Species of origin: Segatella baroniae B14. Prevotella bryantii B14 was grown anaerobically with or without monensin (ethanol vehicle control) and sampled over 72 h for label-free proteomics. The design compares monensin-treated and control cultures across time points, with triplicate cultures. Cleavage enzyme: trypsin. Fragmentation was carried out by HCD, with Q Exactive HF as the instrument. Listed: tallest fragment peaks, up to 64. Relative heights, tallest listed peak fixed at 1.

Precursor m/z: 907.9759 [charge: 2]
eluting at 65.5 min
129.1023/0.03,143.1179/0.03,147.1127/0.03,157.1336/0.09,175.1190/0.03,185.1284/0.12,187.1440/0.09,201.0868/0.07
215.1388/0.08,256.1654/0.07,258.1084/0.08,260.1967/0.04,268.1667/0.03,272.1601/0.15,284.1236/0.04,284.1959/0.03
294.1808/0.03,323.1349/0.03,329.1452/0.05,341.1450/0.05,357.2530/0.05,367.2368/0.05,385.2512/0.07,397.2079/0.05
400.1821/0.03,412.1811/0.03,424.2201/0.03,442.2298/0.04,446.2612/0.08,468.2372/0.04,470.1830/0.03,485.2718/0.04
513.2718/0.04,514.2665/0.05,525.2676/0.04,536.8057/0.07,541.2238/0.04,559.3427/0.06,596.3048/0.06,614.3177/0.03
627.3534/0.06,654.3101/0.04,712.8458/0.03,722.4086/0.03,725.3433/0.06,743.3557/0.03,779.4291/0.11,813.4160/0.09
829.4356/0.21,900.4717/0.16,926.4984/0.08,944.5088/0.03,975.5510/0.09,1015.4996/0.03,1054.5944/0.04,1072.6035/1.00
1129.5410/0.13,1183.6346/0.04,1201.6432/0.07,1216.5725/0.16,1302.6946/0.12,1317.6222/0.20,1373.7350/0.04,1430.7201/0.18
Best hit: ALAEGATEPPVGYIGEIK (prob. 0.99)
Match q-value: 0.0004
From protein: Putative beta-hydroxyacyl-(Acyl-carrier-protein) dehydratase (PBR_1717, D8DVZ6)
Residues: 70-87
Taxon: Segatella baroniae
Observed mass: 1813.937 Da
Residues the ladder does not order: A1-L2, E4-G5, P10-V11, G15-E16
Peak identities: 129.1023 y1-18; 147.1127 y1; 157.1336 a2; 185.1284 b2; 201.0868 internal AE; 256.1654 b3; 258.1084 internal AEG; 260.1967 y2; 294.1808 internal PPV; 329.1452 internal AEGA; 424.2201 b5-18; 442.2298 b5; 446.2612 y4; 485.2718 a6; 513.2718 b6; 514.2665 internal PPVGY; 536.8057 y10^2; 559.3427 y5; 596.3048 b7-18; 614.3177 b7; 627.3534 internal PPVGYI; 722.4086 y6; 725.3433 b8-18; 743.3557 b8; 779.4291 y7; 975.5510 y9; 1054.5944 y10-18; 1072.6035 y10; 1183.6346 y11-18; 1201.6432 y11; 1302.6946 y12; 1373.7350 y13